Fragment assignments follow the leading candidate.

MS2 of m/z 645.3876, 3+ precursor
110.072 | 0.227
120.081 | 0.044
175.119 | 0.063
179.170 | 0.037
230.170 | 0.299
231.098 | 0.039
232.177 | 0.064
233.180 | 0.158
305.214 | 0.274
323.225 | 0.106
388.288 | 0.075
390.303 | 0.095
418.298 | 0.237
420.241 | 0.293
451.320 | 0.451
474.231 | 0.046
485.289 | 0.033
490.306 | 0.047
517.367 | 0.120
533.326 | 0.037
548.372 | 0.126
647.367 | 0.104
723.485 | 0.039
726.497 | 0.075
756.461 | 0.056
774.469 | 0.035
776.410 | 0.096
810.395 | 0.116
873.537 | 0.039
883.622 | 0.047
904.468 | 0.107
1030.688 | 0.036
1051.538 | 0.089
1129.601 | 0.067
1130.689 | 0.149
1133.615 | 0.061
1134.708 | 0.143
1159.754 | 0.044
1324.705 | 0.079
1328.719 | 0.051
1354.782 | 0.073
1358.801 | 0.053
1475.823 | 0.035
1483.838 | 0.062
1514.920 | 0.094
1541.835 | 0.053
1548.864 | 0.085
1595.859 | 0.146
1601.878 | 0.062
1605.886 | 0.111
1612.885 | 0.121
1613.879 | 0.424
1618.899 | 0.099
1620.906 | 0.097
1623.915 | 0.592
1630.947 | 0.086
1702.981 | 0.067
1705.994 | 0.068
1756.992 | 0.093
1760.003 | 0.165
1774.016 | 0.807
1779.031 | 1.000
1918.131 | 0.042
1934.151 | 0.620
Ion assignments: 451.32 is y1, 883.62 is y2, 1030.69 is y3, 1514.92 is y7, 420.24 is b1, 533.33 is b2, 647.37 is b3, 776.41 is b4, 904.47 is b5, 1051.54 is b6, 1483.84 is b7, 1934.15 is precursor, 120.08 is immonium F, 305.21 is tag ion
Candidates:
- [+304.2071]-DLNEQFK[+304.2071]K[+304.2071] (very strong)
Modified residues: a TMTpro tag on the N-terminus, a TMTpro tag on K7 and a TMTpro tag on K8
Formula: C69[13C]21H147N15[15N]6O24
Theoretical neutral mass: 1933.1454 Da
Share of listed intensity explained: 25%
Bonds covered: 7 of 7
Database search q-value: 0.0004
Protein: Cullin-1 (CUL1, A0A9F2N9B7)

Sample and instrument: The sample was prepared from Python bivittatus. Experimental condition: material: heart ventricle tissue; mixed: pooled feeding timepoints (TMT multiplex). Proteins were subjected to digestion with trypsin. Which instrument? Q Exactive HF-X. These are deconvoluted peaks, so an ion of higher charge, the precursor included, can appear at its 1+ m/z.